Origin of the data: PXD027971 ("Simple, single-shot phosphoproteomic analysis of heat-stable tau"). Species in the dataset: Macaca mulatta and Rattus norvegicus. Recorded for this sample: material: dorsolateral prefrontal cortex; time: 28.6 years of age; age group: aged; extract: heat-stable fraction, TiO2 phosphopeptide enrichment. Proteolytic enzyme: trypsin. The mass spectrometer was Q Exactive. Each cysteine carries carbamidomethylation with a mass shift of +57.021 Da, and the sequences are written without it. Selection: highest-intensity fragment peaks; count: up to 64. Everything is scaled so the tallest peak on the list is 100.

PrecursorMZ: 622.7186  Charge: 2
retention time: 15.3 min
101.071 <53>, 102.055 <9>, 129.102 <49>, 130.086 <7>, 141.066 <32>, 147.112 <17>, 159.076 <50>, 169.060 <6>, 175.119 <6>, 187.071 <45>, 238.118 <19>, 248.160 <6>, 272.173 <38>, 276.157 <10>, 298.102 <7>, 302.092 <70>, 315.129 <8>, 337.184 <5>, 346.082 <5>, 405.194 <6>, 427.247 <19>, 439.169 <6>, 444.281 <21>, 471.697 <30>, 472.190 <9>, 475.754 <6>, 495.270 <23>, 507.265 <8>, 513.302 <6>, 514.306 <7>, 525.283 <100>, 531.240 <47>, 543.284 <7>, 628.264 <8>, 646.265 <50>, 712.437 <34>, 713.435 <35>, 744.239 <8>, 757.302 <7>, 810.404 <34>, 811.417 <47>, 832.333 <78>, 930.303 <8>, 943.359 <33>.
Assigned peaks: 147.112: y(1)+ +K | 276.157: y(2)+ +E | 405.194: y(3)+ +E | 744.239: y(6)+ +DGS(+79.97) | 930.303: y(8)+ +GE | 187.071: b(2)+ +GE | 315.129: b(3)+ +Q | 129.102: y(1)-H2O+ | 130.086: y(1)-NH3+ | 531.240: y(5)-H3PO4+ | 646.265: y(6)-H3PO4+ | 832.333: y(8)-H3PO4+ | 169.060: b(2)-H2O+ | 298.102: b(3)-NH3+ | 159.076: a(2)+ | 101.071: immonium Q | 102.055: immonium E
Suggested sequence: GEQGEDGS(+79.97)EEK
Confidence: near certain, 99%
Mods: phosphorylation on S8; Molecular formula: C44H70N13O27P; Monoisotopic mass: 1243.4242 Da; Precursor mass error: -1.2 ppm